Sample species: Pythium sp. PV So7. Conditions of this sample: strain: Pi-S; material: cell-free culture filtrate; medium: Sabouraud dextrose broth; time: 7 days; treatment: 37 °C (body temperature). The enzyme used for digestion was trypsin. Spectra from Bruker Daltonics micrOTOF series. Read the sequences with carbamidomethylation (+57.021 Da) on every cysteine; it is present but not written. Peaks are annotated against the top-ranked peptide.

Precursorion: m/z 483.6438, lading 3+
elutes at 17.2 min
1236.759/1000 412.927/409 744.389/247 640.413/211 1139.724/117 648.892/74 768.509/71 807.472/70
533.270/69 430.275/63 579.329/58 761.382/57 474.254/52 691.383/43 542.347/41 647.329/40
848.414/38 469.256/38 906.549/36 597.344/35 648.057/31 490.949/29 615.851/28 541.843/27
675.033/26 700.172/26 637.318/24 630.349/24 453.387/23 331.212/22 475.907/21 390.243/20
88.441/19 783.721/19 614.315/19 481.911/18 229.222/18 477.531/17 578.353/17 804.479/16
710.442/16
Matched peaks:
331.212  y3+
412.927  y11+++
430.275  y4+
469.256  int PGWK
541.843  y9++
640.413  y6+
768.509  y7+
906.549  b8+
1139.724  y10+
1236.759  y11+
Likeliest peptide: LVPGWKKPIVVGR (99%)
Monoisotopic mass: 1447.9027 Da
Mass error: +4.7 ppm
Explained intensity: 62%
Cleavages seen: 8 of 12
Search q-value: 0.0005
Order taken from the database: L1-V2, W5-K6, V11-R13